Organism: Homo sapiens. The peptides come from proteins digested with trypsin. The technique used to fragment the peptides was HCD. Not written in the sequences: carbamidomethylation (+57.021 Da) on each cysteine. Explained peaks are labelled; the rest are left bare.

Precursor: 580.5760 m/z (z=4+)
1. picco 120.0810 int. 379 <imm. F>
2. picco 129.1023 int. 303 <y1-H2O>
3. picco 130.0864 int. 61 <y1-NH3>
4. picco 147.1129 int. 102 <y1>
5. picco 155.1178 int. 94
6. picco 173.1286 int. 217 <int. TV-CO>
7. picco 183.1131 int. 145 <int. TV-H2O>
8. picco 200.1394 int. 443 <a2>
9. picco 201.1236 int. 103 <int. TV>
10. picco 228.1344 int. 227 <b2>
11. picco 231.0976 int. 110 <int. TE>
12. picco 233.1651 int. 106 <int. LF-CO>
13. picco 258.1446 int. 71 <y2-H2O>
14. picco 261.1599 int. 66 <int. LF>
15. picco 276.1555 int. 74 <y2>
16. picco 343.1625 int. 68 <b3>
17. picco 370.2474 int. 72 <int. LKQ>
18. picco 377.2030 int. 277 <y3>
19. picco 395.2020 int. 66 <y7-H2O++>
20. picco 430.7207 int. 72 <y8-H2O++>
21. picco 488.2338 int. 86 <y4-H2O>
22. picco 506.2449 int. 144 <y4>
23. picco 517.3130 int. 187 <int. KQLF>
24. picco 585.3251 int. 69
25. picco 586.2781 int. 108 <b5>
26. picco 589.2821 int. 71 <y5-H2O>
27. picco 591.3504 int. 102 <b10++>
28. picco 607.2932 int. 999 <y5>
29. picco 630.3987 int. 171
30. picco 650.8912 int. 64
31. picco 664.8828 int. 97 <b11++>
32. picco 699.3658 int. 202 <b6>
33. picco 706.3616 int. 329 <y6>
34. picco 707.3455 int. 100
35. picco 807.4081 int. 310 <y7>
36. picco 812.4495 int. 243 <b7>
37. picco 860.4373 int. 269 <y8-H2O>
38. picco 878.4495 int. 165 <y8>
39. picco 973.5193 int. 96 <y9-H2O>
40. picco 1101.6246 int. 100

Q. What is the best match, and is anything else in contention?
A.
1. NLDKDILKQLFIATVTETEK: confident